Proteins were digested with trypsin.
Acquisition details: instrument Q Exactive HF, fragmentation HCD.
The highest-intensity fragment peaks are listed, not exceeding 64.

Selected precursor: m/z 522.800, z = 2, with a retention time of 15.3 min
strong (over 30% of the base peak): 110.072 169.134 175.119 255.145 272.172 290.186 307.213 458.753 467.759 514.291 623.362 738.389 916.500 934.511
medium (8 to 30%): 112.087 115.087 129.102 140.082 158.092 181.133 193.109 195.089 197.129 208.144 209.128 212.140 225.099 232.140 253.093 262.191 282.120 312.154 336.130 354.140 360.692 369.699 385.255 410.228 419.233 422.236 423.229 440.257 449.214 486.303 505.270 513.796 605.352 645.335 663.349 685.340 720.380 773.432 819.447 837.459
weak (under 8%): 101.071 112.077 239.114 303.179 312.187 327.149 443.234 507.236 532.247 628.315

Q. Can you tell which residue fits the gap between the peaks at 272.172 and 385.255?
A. A difference of 113.083 is observed; it matches leucine or isoleucine (L/I), residue mass 113.084.

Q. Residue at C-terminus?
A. Residue: arginine (R).

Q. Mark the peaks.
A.
- 175.12: y1+ +R
- 272.17: y2+ +P
- 385.26: y3+ +L
- 819.45: y6+ +DRY
- 410.23: y6++
- 916.50: y7+ +P
- 458.75: y7++
- 773.43: b6+
- 158.09: y1-NH3+
- 255.15: y2-NH3+
- 208.14: b2-H2O+
- 209.13: b2-NH3+
- 513.80: prec-H2O++
- 514.29: prec-NH3++
- 645.34: int PDRYL
- 112.09: imm R-NH3

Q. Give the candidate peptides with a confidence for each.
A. KPDRYLPR
Probability: 0.98

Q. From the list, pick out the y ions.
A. y1, y2, y3, y6 and y7.

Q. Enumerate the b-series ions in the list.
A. b6.

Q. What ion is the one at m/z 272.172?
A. m/z 272.172 corresponds to y2+, i.e. the last 2 residues (PR), charge 1+.

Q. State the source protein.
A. GW domain-containing protein (AXX17_ATUG01200, A0A178U819), residues 7763 to 7770.